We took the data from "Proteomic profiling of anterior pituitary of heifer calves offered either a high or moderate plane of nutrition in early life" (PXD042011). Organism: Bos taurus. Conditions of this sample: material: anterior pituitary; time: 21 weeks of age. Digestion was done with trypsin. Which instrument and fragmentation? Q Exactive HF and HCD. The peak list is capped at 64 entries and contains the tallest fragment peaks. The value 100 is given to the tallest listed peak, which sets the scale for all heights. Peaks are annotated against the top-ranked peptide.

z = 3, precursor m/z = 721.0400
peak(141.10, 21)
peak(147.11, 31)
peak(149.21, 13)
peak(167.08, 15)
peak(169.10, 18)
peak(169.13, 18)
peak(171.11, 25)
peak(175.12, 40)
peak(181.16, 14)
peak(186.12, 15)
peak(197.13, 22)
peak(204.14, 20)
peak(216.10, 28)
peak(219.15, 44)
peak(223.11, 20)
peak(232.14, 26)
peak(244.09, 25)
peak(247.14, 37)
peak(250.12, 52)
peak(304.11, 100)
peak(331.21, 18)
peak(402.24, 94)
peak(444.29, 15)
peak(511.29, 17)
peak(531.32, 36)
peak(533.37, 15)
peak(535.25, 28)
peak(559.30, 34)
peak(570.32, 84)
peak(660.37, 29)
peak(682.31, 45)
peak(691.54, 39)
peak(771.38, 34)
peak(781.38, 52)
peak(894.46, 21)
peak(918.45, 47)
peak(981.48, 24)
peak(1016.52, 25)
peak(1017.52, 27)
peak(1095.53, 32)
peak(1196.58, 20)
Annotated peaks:
- y(1) +R, 175.12
- y(2) +G, 232.14
- y(3) +V, 331.21
- y(4) +L, 444.29
- y(5) +S, 531.32
- y(6) +E, 660.37
- y(9) +QDL, 1016.52
- b(5), 559.30
- b(7) +PD, 771.38
- b(8) +F, 918.45
- b(9) +V, 1017.52
Match: SRPFAPDFVQQDLESLVGR
Conf.: near certain
Mods: none; Molecular formula: C96H149N27O30; Precursor mass error: +0.8 ppm; Bond coverage: 11 of 18; Taxon: Bos taurus
Looks chimeric with: VFTNSLVFGTSDR/2 at m/z 721.87, with b(2) 247.14, y(5) 535.25, y(6) 682.31, y(7) 781.38, y(8) 894.46, y(11) 1196.58